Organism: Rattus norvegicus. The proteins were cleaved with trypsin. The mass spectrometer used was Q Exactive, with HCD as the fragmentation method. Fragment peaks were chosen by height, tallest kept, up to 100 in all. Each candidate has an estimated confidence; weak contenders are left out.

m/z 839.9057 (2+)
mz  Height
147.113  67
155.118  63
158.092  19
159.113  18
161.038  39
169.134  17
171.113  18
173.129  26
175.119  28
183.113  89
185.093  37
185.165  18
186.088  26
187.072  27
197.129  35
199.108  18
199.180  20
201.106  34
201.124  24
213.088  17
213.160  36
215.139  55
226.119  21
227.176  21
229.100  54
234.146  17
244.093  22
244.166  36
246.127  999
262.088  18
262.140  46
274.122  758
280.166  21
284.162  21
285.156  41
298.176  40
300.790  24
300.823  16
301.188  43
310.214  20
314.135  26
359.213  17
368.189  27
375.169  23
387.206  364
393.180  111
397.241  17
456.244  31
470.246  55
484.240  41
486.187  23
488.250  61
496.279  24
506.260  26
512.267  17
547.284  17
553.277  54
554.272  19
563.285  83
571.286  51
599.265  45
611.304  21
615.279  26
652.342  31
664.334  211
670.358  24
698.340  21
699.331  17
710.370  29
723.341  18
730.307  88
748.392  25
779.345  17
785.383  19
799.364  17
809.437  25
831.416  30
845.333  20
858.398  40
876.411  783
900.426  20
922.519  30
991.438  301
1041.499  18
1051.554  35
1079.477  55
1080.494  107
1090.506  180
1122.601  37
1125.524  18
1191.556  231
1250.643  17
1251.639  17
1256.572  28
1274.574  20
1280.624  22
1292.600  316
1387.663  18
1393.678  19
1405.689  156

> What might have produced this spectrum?
1. C[+57.0215]LLTTVDPDTGIMDK, firm, 99%

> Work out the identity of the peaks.
147.113,y1+
262.140,y2+
393.180,y3+
506.260,y4+
563.285,y5+
664.334,y6+
876.411,y8+
991.438,y9+
1090.506,y10+
1191.556,y11+
1292.600,y12+
1405.689,y13+
274.122,b2+
387.206,b3+
488.250,b4+
375.169,y3-H2O+
858.398,y8-H2O+
1387.663,y13-H2O+
470.246,b4-H2O+
571.286,b5-H2O+
670.358,b6-H2O+
785.383,b7-H2O+
246.127,a2+
359.213,a3+
171.113,int(GI)
173.129,int(TV-CO)
183.113,int(TV-H2O)
185.093,int(DP-CO)
197.129,int(LT-H2O)
199.180,int(LL-CO)
201.124,int(TV)
213.088,int(DP)
215.139,int(LT)
227.176,int(LL)
314.135,int(PDT)
484.240,int(PDTGI)
615.279,int(PDTGIM)
Further peaks fit a co-eluting peptide: GEDQEAELVVDYVSK (2+, m/z 840.90): b2+ 187.072, y2+ 234.146, y4+ 496.279, y5+ 611.304, y6+ 710.370, y7+ 809.437, y8+ 922.519, y10+ 1122.601, y11+ 1251.639